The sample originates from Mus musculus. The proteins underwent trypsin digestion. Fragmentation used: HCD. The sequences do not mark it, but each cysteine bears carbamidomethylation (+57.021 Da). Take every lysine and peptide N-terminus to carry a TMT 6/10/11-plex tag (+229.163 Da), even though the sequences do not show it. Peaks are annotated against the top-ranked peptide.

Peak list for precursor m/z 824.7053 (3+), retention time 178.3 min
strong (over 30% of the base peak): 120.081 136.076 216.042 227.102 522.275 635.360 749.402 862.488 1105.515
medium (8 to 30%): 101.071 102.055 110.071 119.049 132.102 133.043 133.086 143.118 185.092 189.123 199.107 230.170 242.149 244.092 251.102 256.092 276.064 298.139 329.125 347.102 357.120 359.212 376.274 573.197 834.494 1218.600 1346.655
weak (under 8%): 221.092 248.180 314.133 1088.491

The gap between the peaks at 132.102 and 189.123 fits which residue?
Difference 57.021, in line with glycine (G) (residue mass 57.021).

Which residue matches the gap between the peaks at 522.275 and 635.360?
The distance between the peaks is 113.085, which fits the residue mass of leucine or isoleucine (L/I), 113.084.

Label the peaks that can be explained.
* 101.07 = immonium Q
* 102.06 = immonium E
* 132.10 = y1
* 133.04 = immonium C(cam)
* 136.08 = immonium Y
* 185.09 = int SP
* 189.12 = y2
* 199.11 = int PE-CO
* 216.04 = immonium Y(ph)
* 221.09 = int YG
* 227.10 = int PE
* 230.17 = whole tag
* 242.15 = int LQ
* 244.09 = int QD
* 276.06 = int CD
* 298.14 = int PEA
* 314.13 = int SPE
* 329.13 = int LY[+79.9663]-CO
* 347.10 = int ACD
* 357.12 = int LY[+79.9663]
* 359.21 = b1
* 522.28 = b2
* 573.20 = int PEACD
* 635.36 = b3
* 749.40 = b4
* 834.49 = a5
* 862.49 = b5
* 1088.49 = b6-NH3
* 1105.52 = b6
* 1218.60 = b7
* 1346.66 = b8

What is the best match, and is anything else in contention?
EYLNLY[+79.9663]LQDSPEACDYGL
Probability correct: 99%